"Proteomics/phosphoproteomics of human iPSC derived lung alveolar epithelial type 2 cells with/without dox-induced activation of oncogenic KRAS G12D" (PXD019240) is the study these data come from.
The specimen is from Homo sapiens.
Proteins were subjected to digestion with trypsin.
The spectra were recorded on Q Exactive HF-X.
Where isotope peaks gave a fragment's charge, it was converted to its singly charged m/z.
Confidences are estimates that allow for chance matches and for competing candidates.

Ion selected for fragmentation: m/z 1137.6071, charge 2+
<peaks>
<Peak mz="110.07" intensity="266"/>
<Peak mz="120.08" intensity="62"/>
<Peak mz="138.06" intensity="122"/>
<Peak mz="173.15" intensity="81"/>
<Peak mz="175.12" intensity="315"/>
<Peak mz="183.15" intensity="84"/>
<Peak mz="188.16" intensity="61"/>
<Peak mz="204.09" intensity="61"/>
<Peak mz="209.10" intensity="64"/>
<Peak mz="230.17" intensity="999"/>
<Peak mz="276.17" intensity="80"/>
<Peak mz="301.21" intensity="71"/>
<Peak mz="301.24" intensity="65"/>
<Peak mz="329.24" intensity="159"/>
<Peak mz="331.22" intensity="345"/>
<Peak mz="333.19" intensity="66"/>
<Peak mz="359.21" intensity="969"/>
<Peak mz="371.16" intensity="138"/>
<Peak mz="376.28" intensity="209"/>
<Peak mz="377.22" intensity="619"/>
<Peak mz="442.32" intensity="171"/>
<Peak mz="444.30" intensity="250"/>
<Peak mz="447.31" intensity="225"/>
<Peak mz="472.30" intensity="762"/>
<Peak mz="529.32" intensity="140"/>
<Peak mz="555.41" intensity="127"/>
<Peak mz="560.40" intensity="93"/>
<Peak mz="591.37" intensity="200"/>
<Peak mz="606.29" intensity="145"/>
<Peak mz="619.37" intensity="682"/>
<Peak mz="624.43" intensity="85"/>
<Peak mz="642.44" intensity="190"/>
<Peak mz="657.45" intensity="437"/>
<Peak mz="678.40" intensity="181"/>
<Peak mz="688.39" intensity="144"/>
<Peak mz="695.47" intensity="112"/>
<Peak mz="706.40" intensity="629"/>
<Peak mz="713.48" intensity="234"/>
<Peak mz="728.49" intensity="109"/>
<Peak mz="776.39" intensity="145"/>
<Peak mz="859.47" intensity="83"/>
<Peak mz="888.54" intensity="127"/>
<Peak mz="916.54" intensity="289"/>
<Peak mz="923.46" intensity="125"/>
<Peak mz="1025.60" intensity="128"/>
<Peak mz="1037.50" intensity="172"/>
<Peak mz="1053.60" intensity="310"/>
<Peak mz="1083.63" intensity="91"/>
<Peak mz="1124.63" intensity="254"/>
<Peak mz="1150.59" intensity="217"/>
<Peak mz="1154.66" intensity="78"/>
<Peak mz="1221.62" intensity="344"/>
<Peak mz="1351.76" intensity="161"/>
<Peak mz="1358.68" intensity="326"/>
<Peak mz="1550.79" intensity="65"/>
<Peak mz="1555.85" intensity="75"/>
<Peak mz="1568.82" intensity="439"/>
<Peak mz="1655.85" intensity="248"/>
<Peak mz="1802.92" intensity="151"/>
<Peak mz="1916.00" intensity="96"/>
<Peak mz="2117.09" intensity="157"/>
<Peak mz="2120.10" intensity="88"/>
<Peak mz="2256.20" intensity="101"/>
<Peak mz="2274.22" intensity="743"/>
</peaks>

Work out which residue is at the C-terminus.
R = arginine.

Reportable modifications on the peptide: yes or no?
Yes, the peptide carries a TMT 6/10/11-plex tag on the N-terminus.

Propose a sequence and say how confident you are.
[TMT6plex]-ELFSPLHALNFGIGGDTTR - very high, 99%

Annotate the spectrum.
[(230.17, "intact tag"), (359.21, "b1"), (472.30, "b2"), (2274.22, "prec"), (619.37, "b3"), (706.40, "b4"), (377.22, "y3"), (1568.82, "y15"), (331.22, "a1"), (1221.62, "y12"), (1358.68, "y13"), (175.12, "y1"), (1053.60, "b7"), (916.54, "b6"), (110.07, "H immonium"), (1124.63, "b8"), (444.30, "a2"), (1655.85, "y16"), (1150.59, "y11"), (591.37, "a3"), (678.40, "a4"), (1037.50, "y10"), (1351.76, "b10"), (1802.92, "y17"), (606.29, "y6"), (776.39, "y8"), (688.39, "b4-H2O"), (1025.60, "a7"), (888.54, "a6"), (923.46, "y9"), (1916.00, "y18"), (276.17, "y2"), (1555.85, "b12"), (209.10, "HA internal"), (120.08, "F immonium")]

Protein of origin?
Platelet-activating factor acetylhydrolase IB subunit alpha2 (PAFAH1B2, P68402), residues 61 to 79.

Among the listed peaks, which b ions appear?
b1, b2, b3, b4, b6, b7, b8, b10 and b12.

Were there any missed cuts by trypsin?
Missed sites: 0.